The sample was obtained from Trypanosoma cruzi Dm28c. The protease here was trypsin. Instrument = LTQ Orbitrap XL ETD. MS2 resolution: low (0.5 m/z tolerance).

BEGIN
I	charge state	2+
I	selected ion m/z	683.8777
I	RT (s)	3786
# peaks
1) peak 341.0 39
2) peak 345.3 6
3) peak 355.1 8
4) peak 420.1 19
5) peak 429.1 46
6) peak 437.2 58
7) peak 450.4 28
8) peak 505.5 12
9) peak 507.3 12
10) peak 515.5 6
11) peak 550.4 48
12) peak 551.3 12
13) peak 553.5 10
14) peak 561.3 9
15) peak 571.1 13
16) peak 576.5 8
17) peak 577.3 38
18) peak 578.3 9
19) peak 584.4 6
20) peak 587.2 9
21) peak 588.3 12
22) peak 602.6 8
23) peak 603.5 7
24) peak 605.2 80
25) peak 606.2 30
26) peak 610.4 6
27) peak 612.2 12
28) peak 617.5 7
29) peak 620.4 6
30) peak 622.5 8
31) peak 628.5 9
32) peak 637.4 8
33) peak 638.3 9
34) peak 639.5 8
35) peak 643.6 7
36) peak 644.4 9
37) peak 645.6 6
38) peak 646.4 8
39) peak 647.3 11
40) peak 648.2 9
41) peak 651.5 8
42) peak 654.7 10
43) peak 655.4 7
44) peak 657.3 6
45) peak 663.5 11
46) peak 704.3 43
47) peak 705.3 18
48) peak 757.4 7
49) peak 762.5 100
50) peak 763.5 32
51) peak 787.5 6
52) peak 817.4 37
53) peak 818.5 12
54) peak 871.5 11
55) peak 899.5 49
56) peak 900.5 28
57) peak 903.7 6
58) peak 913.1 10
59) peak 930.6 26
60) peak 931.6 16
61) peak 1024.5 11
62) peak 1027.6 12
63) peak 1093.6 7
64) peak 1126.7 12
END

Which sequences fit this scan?
(-17.03)-QDLQHVLIYVR
P(correct): 0.99
Other candidates: -

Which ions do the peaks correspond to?
y3	437.2
y4	550.4
y5	663.5
y6	762.5
y7	899.5
y7++	450.4
y8	1027.6
y10++	628.5
b5	605.2
b6	704.3
b7	817.4
b8	930.6
b9	1093.6
y5-NH3	646.4
b5-H2O	587.2
y4 iso1	551.3
b5 iso1	606.2
b6 iso1	705.3
y6 iso1	763.5
b7 iso1	818.5
y7 iso1	900.5
b8 iso1	931.6

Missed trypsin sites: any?
It has none.